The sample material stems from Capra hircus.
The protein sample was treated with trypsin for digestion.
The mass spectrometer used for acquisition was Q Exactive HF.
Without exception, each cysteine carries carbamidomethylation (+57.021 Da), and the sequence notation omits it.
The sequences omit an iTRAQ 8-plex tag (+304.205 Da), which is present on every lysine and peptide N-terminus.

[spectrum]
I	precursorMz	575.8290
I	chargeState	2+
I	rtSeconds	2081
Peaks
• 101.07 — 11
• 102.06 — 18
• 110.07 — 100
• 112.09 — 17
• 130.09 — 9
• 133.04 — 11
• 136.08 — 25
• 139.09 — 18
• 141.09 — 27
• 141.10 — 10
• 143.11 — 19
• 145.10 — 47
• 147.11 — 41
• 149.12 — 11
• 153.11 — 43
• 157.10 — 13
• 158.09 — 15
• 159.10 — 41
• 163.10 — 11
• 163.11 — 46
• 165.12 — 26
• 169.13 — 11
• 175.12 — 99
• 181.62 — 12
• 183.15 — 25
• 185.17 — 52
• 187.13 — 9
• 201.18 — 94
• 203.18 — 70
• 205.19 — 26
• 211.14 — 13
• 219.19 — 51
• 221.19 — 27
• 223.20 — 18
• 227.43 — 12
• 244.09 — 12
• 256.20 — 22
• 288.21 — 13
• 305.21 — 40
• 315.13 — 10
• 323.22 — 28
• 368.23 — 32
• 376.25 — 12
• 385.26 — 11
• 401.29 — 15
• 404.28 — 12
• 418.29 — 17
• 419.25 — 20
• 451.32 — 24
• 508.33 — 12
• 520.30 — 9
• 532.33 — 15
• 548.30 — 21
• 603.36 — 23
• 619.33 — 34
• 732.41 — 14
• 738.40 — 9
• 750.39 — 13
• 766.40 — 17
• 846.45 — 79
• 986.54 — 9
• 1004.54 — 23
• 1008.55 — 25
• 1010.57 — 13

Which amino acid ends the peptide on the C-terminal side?
R (arginine).

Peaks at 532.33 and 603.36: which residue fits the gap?
It works out to 71.03, which fits alanine (A) (residue mass 71.04).

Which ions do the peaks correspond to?
102.06: imm E
112.09: imm R-NH3
158.09: y1-NH3
175.12: y1
288.21: y2
368.23: y3-NH3
385.26: y3
419.25: b1
520.30: a2
532.33: y4
548.30: b2
603.36: y5
619.33: b3
732.41: y6
766.40: b4

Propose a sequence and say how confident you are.
NEAFPLR - 0.99

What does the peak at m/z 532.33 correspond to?
Ion y4 is the peak at m/z 532.33: the last 4 residues (FPLR), charge 1+.